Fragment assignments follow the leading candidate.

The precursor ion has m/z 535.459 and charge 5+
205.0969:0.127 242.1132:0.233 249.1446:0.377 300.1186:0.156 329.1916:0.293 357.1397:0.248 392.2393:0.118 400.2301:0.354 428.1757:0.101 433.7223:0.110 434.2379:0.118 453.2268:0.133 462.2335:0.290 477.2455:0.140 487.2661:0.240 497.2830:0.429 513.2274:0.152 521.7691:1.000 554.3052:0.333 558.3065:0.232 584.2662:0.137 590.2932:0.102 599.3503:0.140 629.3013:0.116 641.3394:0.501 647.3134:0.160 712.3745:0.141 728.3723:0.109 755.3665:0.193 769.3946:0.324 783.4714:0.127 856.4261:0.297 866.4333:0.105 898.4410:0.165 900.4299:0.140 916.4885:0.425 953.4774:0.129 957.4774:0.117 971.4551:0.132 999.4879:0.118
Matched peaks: 329.1916 y3 +GPR | 400.2301 y4 +A | 497.2830 y5 +P | 249.1446 y5++ | 554.3052 y6 +G | 641.3394 y7 +S | 712.3745 y8 +A | 769.3946 y9 +G | 856.4261 y10 +S | 953.4774 y11 +P | 477.2455 y11++ | 205.0969 b2 +GF | 462.2335 b5 +SGL | 590.2932 b6 +Q | 647.3134 b7 +G | 898.4410 b10 +PPG | 629.3013 b7-H2O | 434.2379 a5 | 242.1132 PGS internal | 300.1186 P[Oxidation]GE internal | 428.1757 P[Oxidation]GEQ internal
Likeliest peptide: GFSGLQGPPGPPGSP[Oxidation]GEQGPSGASGPAGPR, probability 0.20 or GFSGLQGPPGPP[Oxidation]GSPGEQGPSGASGPAGPR, probability 0.20
The site of the modification is ambiguous.
Precursor neutral mass: 2672.259 Da

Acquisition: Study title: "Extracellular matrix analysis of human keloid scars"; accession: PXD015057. The sample was obtained from Homo sapiens. Recorded for this sample: material: dermis (de-epithelialized skin); extract: 4 M guanidine hydrochloride (integral ECM fraction). Proteins were digested with trypsin. The instrument used was Q Exactive.